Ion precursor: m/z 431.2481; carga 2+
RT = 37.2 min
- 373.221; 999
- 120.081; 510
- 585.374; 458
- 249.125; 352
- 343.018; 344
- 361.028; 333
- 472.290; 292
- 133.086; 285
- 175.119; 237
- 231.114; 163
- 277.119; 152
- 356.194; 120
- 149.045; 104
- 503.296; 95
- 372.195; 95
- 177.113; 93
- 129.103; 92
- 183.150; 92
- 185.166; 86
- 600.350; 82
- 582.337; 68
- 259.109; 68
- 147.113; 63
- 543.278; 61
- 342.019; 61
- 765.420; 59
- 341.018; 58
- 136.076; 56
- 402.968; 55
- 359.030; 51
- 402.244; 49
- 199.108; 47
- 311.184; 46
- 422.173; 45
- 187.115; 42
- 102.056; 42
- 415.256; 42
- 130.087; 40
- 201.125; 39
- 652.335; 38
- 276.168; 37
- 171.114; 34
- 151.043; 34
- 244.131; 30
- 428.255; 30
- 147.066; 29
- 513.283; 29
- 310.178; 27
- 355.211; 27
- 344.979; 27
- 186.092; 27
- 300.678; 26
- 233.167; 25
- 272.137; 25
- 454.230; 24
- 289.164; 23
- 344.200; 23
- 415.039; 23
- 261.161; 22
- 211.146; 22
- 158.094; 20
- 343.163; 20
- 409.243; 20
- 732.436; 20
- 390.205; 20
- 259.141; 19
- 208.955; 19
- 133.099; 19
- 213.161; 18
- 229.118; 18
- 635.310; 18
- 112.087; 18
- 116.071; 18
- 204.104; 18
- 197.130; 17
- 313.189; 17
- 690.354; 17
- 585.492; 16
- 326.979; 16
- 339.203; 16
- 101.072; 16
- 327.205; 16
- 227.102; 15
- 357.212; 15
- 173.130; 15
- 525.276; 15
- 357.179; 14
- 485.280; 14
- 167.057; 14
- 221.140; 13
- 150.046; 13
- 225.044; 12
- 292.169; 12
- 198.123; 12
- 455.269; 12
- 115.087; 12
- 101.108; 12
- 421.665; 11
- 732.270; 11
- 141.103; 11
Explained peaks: [(175.119, "y(1)"), (276.168, "y(2)"), (373.221, "y(3)"), (472.290, "y(4)"), (585.374, "y(5)"), (277.119, "b(2)"), (390.205, "b(3)"), (158.094, "y(1)-17"), (259.141, "y(2)-17"), (355.211, "y(3)-18"), (356.194, "y(3)-17"), (259.109, "b(2)-18"), (372.195, "b(3)-18"), (102.056, "a(1)"), (249.125, "a(2)"), (171.114, "int PT-28"), (185.166, "int LV-28"), (197.130, "int VP"), (199.108, "int PT"), (213.161, "int LV"), (233.167, "int FL-28"), (261.161, "int FL"), (112.087, "Imm-R-17"), (120.081, "Imm-F")]
Candidate: EFLVPTR 0.99
Mods: none | Chemical formula: C40H64N10O11 | Theoretical neutral mass: 860.4756 Da | Precursor mass error: +7.0 ppm | Explained intensity: 52% | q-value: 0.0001 | Protein match: Aspartate--tRNA ligase, mitochondrial (MSD1, P15179) | Protein's organism: Saccharomyces cerevisiae
Further peaks fit a co-eluting peptide: KDIADFPTLNR, 3+, precursor 430.57. Ions: b(2) 244.131, y(2) 289.164, b(3) 357.212, b(4) 428.255, y(4) 503.296, b(5) 543.278, y(5) 600.350, b(6) 690.354

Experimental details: Taxonomy: Saccharomyces cerevisiae. The study screens AMPylated (and phosphorylated) proteins in yeast mitochondria from wild-type cells and cells lacking the SelO-family AMPylase Fmp40. Percoll-purified mitochondria from both strains were analysed label-free, alongside Trx3-myc pull-downs from both backgrounds. A role for Atp16 serine 29 modification in ATP synthase coupling was then tested with point mutants. Recorded for this sample: material: mitochondria; genotype: fmp40 deletion; method: Orbitrap Exploris 480, DDA positive mode. The peptides come from proteins digested with trypsin. Ion dissociation was performed by HCD.